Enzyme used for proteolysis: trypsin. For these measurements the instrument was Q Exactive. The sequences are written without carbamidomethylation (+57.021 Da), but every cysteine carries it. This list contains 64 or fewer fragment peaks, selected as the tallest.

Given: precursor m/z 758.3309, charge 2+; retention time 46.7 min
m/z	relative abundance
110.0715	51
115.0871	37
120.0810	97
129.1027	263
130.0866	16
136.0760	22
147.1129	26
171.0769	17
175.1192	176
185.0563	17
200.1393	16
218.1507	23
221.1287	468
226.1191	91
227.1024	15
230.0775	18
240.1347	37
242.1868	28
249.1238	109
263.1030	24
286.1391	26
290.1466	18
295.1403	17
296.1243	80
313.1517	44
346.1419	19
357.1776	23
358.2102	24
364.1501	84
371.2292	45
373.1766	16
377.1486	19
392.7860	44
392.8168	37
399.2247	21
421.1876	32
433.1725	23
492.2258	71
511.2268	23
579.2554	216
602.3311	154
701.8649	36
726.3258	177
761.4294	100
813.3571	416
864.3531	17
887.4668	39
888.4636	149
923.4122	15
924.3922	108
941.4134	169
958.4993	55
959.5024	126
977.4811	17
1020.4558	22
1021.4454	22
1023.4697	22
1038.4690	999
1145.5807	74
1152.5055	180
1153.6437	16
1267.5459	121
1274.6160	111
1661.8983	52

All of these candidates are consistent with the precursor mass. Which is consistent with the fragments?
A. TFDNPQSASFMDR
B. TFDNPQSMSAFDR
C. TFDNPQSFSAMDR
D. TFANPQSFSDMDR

Option: C; peptide: TFDNPQSFSAMDR. Matched fragment ions of the b and y series: 11 for A, 10 for B, 13 for C and 5 for D.

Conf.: confident
Peaks accounted for: 1038.4690 = y9 | 221.1287 = a2 | 813.3571 = y7 | 579.2554 = y5 | 1152.5055 = y10 | 726.3258 = y6 | 175.1192 = y1 | 941.4134 = y8 | 1267.5459 = y11 | 249.1238 = b2 | 924.3922 = y8-NH3 | 120.0810 = Imm-F | 226.1191 = int(PQ) | 364.1501 = b3 | 492.2258 = y4 | 313.1517 = int(PQS) | 421.1876 = y3 | 263.1030 = int(FD) | 511.2268 = y9-NH3++ | 1021.4454 = y9-NH3 | 1020.4558 = y9-H2O | 377.1486 = int(FDN) | 346.1419 = b3-H2O | 230.0775 = int(DN) | 290.1466 = y2 | 295.1403 = int(PQS-H2O) | 923.4122 = y8-H2O